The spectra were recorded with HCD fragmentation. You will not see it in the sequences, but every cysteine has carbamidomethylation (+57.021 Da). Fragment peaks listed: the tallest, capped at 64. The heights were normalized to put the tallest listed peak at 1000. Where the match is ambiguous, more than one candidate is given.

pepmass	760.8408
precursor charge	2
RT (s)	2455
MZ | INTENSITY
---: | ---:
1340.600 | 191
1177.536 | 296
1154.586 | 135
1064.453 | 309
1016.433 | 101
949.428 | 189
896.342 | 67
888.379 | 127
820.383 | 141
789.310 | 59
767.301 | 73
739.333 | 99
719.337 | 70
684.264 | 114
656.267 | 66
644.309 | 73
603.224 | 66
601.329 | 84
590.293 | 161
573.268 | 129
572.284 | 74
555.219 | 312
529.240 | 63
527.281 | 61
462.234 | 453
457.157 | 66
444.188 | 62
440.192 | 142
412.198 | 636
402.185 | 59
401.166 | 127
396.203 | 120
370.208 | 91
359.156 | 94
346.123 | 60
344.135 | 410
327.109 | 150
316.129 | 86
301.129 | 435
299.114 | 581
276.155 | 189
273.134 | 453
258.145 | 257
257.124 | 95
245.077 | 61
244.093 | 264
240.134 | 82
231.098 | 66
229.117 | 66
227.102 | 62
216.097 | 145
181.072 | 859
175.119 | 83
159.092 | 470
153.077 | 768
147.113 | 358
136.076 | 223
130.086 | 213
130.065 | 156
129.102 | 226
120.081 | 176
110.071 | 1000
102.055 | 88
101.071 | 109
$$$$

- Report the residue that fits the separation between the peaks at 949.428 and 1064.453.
  Gap 115.025: aspartate (D), residue mass 115.027.

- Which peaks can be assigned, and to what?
  147.113: y1 | 276.155: y2 | 462.234: y3 | 590.293: y4 | 719.337: y5 | 820.383: y6 | 949.428: y7 | 1064.453: y8 | 1177.536: y9 | 1340.600: y10 | 181.072: b1 | 344.135: b2 | 129.102: y1-H2O | 130.086: y1-NH3 | 258.145: y2-H2O | 572.284: y4-H2O | 573.268: y4-NH3 | 402.185: y6-NH3^2+ | 153.077: a1 | 229.117: int. LD | 231.098: int. ET | 245.077: int. DE | 316.129: int. WE | 346.123: int. DET | 359.156: int. TEQ | 444.188: int. EQW | 101.071: imm Q | 102.055: imm E | 110.071: imm H | 136.076: imm Y | 159.092: imm W

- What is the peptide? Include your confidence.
    [Carbamyl]-HYLDETEQWEK	99%

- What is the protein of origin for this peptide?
  Complement C3 (C3, P01024), residues 1026 to 1036.